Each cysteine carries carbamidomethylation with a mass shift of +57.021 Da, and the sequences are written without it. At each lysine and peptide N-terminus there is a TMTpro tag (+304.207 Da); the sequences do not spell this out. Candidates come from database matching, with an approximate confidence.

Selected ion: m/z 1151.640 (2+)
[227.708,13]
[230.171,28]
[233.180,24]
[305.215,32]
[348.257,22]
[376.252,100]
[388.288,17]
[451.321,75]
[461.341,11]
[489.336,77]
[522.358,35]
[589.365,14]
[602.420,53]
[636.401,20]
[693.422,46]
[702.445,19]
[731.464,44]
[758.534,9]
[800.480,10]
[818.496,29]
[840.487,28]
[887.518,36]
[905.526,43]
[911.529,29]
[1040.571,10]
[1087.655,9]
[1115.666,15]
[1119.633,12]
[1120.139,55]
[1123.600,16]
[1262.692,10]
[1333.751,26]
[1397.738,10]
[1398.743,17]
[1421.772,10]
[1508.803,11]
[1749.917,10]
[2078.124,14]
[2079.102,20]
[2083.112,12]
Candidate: AILESSPIM(ox)EAFGNAK
Posterior probability: 99%
PTMs: oxidation on M9 | Theoretical neutral mass: 2301.2536 Da | Share of listed intensity explained: 75% | Bond coverage: 14 of 15 | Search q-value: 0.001 | From protein: Unconventional myosin-X (MYO10, Q9HD67) | Location: 196-211 | Species: Homo sapiens | Measured neutral mass: 2301.265 Da | Order not shown by the fragments: P7-I8
Fragment matches:
[227.708,13] "?"
[230.171,28] "?"
[233.180,24] "?"
[305.215,32] "cleaved tag"
[348.257,22] "a1"
[376.252,100] "b1"
[388.288,17] "?"
[451.321,75] "y1"
[461.341,11] "a2"
[489.336,77] "b2"
[522.358,35] "y2"
[589.365,14] "?"
[602.420,53] "b3"
[636.401,20] "y3"
[693.422,46] "y4"
[702.445,19] "?"
[731.464,44] "b4"
[758.534,9] "?"
[800.480,10] "b5-H2O"
[818.496,29] "b5"
[840.487,28] "y5"
[887.518,36] "b6-H2O"
[905.526,43] "b6"
[911.529,29] "y6"
[1040.571,10] "y7"
[1087.655,9] "?"
[1115.666,15] "b8"
[1119.633,12] "parent-CH4SO^2"
[1120.139,55] "?"
[1123.600,16] "y8-CH4SO"
[1262.692,10] "b9"
[1333.751,26] "y10-CH4SO"
[1397.738,10] "y10"
[1398.743,17] "y10 isotope"
[1421.772,10] "?"
[1508.803,11] "?"
[1749.917,10] "?"
[2078.124,14] "?"
[2079.102,20] "?"
[2083.112,12] "?"

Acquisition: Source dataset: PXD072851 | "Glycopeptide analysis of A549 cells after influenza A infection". Sample details: organism: Homo sapiens; influenza A virus; strain: A549; material: cells; fraction: F14. Protein cleavage by trypsin. Peptides were fragmented with HCD.